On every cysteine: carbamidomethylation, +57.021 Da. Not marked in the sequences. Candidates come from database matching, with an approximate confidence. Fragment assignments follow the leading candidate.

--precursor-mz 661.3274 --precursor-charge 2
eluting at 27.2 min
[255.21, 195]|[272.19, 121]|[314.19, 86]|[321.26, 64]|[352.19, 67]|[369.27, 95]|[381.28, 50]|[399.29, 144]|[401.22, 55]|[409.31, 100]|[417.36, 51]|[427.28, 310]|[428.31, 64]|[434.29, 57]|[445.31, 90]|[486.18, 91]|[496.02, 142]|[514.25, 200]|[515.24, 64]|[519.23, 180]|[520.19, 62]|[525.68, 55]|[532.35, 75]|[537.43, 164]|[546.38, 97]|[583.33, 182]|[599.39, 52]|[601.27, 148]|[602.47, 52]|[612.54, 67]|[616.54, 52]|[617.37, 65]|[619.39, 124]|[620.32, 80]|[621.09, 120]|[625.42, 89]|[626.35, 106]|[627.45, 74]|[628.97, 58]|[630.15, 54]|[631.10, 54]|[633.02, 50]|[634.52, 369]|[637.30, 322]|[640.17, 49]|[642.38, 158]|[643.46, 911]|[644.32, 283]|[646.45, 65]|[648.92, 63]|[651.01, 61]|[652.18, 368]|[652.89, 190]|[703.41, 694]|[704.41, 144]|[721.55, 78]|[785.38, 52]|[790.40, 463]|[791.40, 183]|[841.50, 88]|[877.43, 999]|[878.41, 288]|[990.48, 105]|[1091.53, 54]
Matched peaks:
b3-H2O: 314.19
y7++: 352.19
a4: 417.36
b4-H2O: 427.28
b4-H2O isotope: 428.31
b4: 445.31
y10++: 496.02
b5-H2O: 514.25
y5: 519.23
y5 isotope: 520.19
b5: 532.35
y11-H2O++: 537.43
y11++: 546.38
b6-H2O: 601.27
b6-H2O isotope: 602.47
b6: 619.39
precursor-H2O++: 652.18
y7: 703.41
y7 isotope: 704.41
b8-H2O: 785.38
y8: 790.40
y8 isotope: 791.40
y9: 877.43
y9 isotope: 878.41
y10: 990.48
y11: 1091.53
What it could be: {"ETTISSPSPSTSK": "99%"}
Modifications: none
Formula: C54H92N14O24
Precursor mass error: -0.5 ppm
Explained intensity: 52%
Bond coverage: 6 of 12
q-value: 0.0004
Protein match: GAIN-B domain-containing protein (A0A8W8P1I7)
Location: 304-316
Observed mass: 1320.640 Da

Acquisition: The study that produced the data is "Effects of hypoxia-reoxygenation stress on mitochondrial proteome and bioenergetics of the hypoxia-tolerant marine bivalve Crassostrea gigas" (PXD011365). The sample comes from Magallana gigas. Conditions of this sample: material: gill mitochondria; extract: phosphoprotein-enriched mitochondrial proteins. Protein cleavage by trypsin. The experiment used CID for fragmentation. Expect fragment mass errors of up to 0.5 m/z.